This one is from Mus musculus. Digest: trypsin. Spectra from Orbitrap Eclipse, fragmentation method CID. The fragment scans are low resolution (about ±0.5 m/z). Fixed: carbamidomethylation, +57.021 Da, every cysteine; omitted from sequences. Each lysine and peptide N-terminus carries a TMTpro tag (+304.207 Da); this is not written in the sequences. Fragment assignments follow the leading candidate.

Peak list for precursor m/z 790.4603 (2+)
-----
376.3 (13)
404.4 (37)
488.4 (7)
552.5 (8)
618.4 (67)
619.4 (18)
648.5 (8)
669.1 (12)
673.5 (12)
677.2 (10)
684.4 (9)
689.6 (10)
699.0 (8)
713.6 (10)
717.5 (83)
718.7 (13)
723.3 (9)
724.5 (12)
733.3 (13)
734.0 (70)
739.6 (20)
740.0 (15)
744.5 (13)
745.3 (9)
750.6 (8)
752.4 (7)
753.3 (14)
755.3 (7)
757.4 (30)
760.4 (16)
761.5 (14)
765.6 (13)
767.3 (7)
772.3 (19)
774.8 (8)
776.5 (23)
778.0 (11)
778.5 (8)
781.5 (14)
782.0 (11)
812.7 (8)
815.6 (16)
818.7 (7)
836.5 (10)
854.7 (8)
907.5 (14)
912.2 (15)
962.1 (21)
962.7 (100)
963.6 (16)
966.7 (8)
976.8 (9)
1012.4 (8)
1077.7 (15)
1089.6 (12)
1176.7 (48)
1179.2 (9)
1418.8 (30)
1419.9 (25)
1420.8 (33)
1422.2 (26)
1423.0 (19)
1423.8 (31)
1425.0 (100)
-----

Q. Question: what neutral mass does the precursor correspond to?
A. A neutral mass of 1578.906 Da follows from (m/z − 1.00728) × 2.

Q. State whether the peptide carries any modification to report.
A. No.

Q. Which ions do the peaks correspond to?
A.
ion	m/z
y6	673.5
y7 +A	744.5
y8 +A	815.6
y9 +F	962.7
y10 +D	1077.7
y11 +V	1176.7
b1 +V	404.4
b3 +VD	618.4
b4 +F	765.6
b5 +A	836.5
b6 +A	907.5
b5-H2O	818.7
a1	376.3
parent-H2O 2+	781.5
b3 isotope	619.4
y9 isotope	963.6

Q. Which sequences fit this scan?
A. VVDFAASLANLR (prob. 99%)

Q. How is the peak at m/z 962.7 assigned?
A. For m/z 962.7, the assignment is y9: the last 9 residues (FAASLANLR), charge 1+.

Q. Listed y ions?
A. y6, y7, y8, y9, y10 and y11.

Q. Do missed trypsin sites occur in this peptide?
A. No.

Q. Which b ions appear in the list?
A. b1, b3, b4, b5 and b6.